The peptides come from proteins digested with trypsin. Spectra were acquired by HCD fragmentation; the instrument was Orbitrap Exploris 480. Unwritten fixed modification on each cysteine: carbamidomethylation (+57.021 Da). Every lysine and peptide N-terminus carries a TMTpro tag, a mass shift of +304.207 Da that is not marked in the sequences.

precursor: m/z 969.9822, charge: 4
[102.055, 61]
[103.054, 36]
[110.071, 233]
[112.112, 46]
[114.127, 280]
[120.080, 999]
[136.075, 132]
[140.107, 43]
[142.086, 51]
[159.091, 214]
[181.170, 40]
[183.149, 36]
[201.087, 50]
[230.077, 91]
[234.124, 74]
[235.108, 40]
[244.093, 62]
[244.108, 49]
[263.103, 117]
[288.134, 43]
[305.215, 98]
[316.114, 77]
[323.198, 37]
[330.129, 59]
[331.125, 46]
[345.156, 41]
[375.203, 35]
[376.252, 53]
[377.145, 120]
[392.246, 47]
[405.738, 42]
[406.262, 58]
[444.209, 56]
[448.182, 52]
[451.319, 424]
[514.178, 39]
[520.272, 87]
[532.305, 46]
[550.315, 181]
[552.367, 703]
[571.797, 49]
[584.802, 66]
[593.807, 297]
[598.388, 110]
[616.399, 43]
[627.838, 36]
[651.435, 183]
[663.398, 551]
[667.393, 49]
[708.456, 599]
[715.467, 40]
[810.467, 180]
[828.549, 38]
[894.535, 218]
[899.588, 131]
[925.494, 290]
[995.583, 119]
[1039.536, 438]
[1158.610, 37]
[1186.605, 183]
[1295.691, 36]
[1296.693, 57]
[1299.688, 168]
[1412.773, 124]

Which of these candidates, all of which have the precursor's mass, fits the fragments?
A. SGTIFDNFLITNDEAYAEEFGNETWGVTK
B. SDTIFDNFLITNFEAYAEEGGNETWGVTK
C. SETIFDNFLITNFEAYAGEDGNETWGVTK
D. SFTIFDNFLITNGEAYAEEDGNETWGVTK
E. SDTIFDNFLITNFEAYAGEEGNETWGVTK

Which one? A, SGTIFDNFLITNDEAYAEEFGNETWGVTK. Per candidate, the matched b and y ions number 16 for A, 8 for B, 8 for C, 8 for D and 8 for E.

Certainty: confident, 99%
Fragment matches: imm(E) at 102.06 | imm(F) at 120.08 | imm(Y) at 136.08 | imm(W) at 159.09 | int. EA at 201.09 | int. DN at 230.08 | int. AY at 235.11 | int. NE at 244.09 | int. WG at 244.11 | int. FD at 263.10 | int. TW at 288.13 | whole tag at 305.22 | int. DEA at 316.11 | int. AEE at 330.13 | int. TND at 331.13 | int. TWG at 345.16 | int. NFL at 375.20 | int. FDN at 377.15 | b1 at 392.25 | int. ITND at 444.21 | int. EFGN at 448.18 | y1 at 451.32 | b3-H2O at 532.31 | b3 at 550.32 | y2 at 552.37 | y3 at 651.44 | b4 at 663.40 | y4 at 708.46 | b5 at 810.47 | y5 at 894.54 | b6 at 925.49 | y6 at 995.58 | b7 at 1039.54 | a8 at 1158.61 | b8 at 1186.61 | y9 at 1295.69 | b9 at 1299.69 | b10 at 1412.77